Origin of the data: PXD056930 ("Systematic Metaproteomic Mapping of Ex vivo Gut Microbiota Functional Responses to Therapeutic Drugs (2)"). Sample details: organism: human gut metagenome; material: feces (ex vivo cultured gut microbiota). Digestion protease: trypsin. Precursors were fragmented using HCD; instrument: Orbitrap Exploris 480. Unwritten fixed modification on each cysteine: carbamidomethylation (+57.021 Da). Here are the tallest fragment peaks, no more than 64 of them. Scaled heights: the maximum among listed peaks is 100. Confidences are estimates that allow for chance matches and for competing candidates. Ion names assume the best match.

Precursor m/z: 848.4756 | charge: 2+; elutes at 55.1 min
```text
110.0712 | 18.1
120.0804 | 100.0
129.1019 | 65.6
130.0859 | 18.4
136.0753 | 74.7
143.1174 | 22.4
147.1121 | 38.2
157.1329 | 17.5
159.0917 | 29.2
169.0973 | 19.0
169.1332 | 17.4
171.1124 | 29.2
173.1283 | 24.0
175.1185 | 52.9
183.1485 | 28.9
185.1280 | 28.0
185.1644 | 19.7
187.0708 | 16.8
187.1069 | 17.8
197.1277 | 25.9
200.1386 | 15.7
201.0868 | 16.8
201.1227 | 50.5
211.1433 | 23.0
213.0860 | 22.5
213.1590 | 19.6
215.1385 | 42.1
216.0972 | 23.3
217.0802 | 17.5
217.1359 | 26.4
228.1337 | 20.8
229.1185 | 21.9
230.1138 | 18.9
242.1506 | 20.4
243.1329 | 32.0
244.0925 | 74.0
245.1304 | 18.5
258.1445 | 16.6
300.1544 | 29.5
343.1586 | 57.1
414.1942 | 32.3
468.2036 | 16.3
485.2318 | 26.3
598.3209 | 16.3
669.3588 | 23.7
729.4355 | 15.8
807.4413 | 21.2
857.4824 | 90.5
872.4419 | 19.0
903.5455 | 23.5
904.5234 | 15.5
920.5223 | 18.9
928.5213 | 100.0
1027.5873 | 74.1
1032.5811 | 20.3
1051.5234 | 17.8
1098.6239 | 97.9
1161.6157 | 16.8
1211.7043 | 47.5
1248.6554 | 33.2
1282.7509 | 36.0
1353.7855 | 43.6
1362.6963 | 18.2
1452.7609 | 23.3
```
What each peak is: 175.1185 (y1+); 216.0972 (a2+); 228.1337 (int(VAG)); 242.1506 (int(VAA)); 244.0925 (b2+); 300.1544 (int(EVA)); 343.1586 (b3+); 414.1942 (b4+); 468.2036 (b5-NH3+); 485.2318 (b5+); 598.3209 (b6+); 669.3588 (b7+); 729.4355 (y6+); 857.4824 (y8+); 928.5213 (y9+); 1027.5873 (y10+); 1098.6239 (y11+); 1211.7043 (y12+); 1282.7509 (y13+); 1353.7855 (y14+)
Top candidate: NEVAALAVAGAEQILAR (0.99)
Modifications: none | Molecular formula: C73H126N22O24 | Theoretical neutral mass: 1694.9315 Da | Error: +3.0 ppm | Matched intensity: 43% | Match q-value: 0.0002 | Measured neutral mass: 1694.937 Da | Order taken from the database: N1-E2, G10-A11, E12-A16